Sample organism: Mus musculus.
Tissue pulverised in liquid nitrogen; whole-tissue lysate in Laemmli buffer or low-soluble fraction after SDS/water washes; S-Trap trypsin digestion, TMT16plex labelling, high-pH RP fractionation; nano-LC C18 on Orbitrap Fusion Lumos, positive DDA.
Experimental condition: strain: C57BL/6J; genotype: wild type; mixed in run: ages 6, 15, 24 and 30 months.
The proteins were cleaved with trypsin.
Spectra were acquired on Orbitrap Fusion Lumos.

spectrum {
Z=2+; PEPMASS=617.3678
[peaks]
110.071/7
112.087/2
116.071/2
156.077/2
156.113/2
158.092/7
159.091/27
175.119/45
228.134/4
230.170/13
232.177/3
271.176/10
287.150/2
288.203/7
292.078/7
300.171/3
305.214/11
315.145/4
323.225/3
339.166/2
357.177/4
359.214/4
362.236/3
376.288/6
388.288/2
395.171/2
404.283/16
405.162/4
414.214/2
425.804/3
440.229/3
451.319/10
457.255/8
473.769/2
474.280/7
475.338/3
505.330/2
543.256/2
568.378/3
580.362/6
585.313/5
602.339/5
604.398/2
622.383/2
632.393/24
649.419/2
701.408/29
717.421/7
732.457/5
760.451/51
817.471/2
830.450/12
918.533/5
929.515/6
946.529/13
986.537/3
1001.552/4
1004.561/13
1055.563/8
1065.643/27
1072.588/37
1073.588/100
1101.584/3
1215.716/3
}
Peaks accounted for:
| m/z | ion |
|---|---|
| 112.087 | immonium R-17 |
| 158.092 | y1-17 |
| 159.091 | immonium W |
| 175.119 | y1 |
| 228.134 | int VQ |
| 271.176 | y2-17 |
| 287.150 | int QW-28 |
| 288.203 | y2 |
| 300.171 | int WL |
| 305.214 | whole tag |
| 315.145 | int QW |
| 339.166 | int EVQ-18 |
| 357.177 | int EVQ |
| 376.288 | a1 |
| 404.283 | b1 |
| 414.214 | int VQW |
| 457.255 | y3-17 |
| 474.280 | y3 |
| 505.330 | a2 |
| 543.256 | int EVQW |
| 585.313 | y4-17 |
| 602.339 | y4 |
| 604.398 | a3 |
| 632.393 | b3 |
| 701.408 | y5 |
| 732.457 | a4 |
| 760.451 | b4 |
| 830.450 | y6 |
| 918.533 | a5 |
| 946.529 | b5 |
Interpretation: [+304.2071]-VEVQWLR, very high
Modifications: a TMTpro tag on the N-terminus
Molecular formula: C51[13C]7H93N13[15N]2O14
Share of listed intensity explained: 51%
Backbone bonds with an ion: 6 of 6
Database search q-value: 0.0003
Observed mass: 1232.721 Da
Order not shown by the fragments: none